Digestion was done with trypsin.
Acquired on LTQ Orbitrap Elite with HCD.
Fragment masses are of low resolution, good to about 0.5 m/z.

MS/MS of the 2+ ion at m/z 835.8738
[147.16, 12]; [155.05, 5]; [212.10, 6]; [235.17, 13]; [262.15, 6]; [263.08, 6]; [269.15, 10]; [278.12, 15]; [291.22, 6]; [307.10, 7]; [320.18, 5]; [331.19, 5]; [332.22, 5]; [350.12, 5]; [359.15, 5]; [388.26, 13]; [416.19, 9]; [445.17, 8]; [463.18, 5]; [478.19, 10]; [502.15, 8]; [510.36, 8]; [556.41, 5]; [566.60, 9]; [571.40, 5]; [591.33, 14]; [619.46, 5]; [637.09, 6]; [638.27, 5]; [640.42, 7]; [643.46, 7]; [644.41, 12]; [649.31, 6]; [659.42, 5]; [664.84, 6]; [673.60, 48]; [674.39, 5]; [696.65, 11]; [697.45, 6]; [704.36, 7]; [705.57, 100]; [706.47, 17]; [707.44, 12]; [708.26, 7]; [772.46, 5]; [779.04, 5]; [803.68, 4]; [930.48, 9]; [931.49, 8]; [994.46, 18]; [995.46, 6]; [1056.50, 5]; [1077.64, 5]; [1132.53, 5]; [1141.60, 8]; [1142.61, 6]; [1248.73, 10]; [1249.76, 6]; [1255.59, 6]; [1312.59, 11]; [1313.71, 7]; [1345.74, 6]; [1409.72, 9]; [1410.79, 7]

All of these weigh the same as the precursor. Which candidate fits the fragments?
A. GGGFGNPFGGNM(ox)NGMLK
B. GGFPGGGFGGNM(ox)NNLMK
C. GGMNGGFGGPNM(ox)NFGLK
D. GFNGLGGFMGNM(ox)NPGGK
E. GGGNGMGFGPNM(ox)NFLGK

Answer B: GGFPGGGFGGNM(ox)NNLMK. Matched fragment ions of the b and y series: 3 for A, 14 for B, 2 for C, 5 for D and 3 for E.

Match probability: 99%
Fragment annotation: y1 at 147.16, y2 at 278.12, y5 at 619.46, y9 at 994.46, y10 at 1141.60, y10++ at 571.40, y12 at 1255.59, y13 at 1312.59, y14 at 1409.72, y14++ at 705.57, y15++ at 779.04, b3 at 262.15, b4 at 359.15, b5 at 416.19, b8-H2O at 659.42, a4 at 331.19, a5 at 388.26, a6 at 445.17, a7 at 502.15, a8 at 649.31, y9 isotope at 995.46, y10 isotope at 1142.61, y13 isotope at 1313.71, y14 isotope at 1410.79